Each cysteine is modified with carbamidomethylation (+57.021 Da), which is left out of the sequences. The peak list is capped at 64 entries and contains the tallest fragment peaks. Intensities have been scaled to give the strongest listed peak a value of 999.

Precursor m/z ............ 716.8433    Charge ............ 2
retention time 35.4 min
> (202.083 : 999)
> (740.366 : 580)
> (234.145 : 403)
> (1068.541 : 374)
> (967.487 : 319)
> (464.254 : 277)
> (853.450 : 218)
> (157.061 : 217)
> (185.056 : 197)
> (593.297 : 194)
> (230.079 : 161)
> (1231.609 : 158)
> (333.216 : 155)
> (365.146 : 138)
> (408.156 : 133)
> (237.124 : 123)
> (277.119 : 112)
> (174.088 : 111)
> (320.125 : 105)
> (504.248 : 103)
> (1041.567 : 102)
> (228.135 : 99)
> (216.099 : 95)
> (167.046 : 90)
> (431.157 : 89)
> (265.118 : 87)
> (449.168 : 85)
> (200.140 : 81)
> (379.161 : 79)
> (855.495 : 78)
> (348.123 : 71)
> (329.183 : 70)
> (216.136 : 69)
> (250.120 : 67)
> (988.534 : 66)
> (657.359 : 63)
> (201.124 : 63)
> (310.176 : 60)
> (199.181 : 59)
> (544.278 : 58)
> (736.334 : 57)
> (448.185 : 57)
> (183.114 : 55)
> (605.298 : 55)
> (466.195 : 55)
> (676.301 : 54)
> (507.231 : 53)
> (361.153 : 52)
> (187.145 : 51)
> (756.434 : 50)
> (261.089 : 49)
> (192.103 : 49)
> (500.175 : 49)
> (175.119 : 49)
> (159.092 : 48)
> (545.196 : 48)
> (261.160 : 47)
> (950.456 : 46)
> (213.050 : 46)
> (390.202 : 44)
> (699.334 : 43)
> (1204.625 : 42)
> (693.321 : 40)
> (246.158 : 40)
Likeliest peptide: SNYTNIFEMVSK [confident, 99%]
Elemental formula: C63H97N15O21S
Observed mass: 1431.672 Da
Annotated peaks: 174.088 [a(2)]; 185.056 [b(2)-NH3]; 200.140 [internal-NI-CO]; 202.083 [b(2)]; 216.099 [internal-TN]; 216.136 [y(2)-H2O]; 228.135 [internal-NI]; 234.145 [y(2)]; 237.124 [internal-YT-CO]; 261.089 [internal-EM]; 261.160 [internal-IF]; 265.118 [internal-YT]; 277.119 [internal-FE]; 329.183 [internal-TNI]; 333.216 [y(3)]; 348.123 [b(3)-NH3]; 361.153 [internal-NYT-H2O]; 365.146 [b(3)]; 379.161 [internal-NYT]; 390.202 [internal-IFE]; 408.156 [internal-FEM]; 448.185 [b(4)-H2O]; 449.168 [b(4)-NH3]; 464.254 [y(4)]; 466.195 [b(4)]; 504.248 [internal-NIFE]; 507.231 [internal-FEMV]; 593.297 [y(5)]; 676.301 [b(6)-NH3]; 693.321 [b(6)]; 740.366 [y(6)]; 853.450 [y(7)]; 967.487 [y(8)]; 1068.541 [y(9)]; 1231.609 [y(10)]

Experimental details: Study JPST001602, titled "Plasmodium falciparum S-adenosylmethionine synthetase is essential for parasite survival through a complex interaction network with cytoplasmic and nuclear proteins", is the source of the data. Protease: trypsin. Fragmented by HCD.